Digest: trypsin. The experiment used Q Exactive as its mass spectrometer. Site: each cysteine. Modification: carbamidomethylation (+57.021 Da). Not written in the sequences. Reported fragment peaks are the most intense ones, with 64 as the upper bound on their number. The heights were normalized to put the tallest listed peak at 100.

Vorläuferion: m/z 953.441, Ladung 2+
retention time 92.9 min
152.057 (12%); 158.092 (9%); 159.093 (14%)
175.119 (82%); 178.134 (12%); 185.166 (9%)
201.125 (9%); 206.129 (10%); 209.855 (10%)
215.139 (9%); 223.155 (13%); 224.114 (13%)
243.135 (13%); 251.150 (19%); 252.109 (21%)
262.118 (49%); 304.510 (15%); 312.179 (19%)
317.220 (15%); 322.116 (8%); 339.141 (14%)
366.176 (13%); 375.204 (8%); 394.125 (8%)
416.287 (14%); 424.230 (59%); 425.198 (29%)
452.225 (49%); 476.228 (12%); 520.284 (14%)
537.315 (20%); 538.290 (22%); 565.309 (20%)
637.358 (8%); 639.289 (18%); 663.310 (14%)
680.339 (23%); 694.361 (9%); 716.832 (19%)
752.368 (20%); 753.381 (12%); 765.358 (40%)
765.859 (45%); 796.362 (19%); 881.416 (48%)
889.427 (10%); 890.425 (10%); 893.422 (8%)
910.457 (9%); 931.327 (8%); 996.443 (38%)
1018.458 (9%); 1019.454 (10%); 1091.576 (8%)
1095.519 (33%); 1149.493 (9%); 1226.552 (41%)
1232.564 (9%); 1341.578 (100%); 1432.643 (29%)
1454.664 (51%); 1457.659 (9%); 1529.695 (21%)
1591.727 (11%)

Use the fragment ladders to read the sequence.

The precursor has m/z 953.441 and charge 2+, which gives a neutral mass of 1904.867 Da.

y series, read from the C-terminus, beginning at water plus a proton (19.018):
y1 175.119: +156.101 = R
y3 476.228: +301.109 = a mass that would fit D + W
y4 639.289: +163.061 = Y
y5 752.368: +113.079 = L/I
y6 881.416: +129.048 = E
y7 996.443: +115.027 = D
y8 1095.519: +99.076 = V
y9 1226.552: +131.033 = M
y11 1454.664: +228.112 = a mass that would fit D + L/I, or E + V, or M + P
y12 1591.727: +137.063 = H
Difference between MH+ and the last y ion: 314.15 = a mass that would fit Q + W

From the N-terminus, the b series, with one proton (1.007) as its origin:
b2 201.125: +200.118 = a mass that would fit L/I + S, or T + V
b4 452.225: +251.100 = a mass that would fit H + N

From b 201.125, y 1591.727 and the neutral mass: 114.03 = N

Putting the steps together: [200.118 Da]NH[228.112 Da]MVDELY[301.109 Da]R. This is not a full sequence. L = Leu or Ile.

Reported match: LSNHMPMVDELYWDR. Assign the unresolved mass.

200.118 = LS (calculated 200.116)
228.112 = MP (calculated 228.093)
301.109 = WD (calculated 301.106)
Calculated mass 1904.855 Da; observed 1904.867 Da.

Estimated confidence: strong, 85%
Annotated peaks:
175.119  y1
476.228  y3
639.289  y4
752.368  y5
881.416  y6
996.443  y7
1095.519  y8
1226.552  y9
1454.664  y11
1591.727  y12
796.362  y12++
201.125  b2
452.225  b4
158.092  y1-NH3
424.230  a4
339.141  int(SNH)
159.093  imm(W)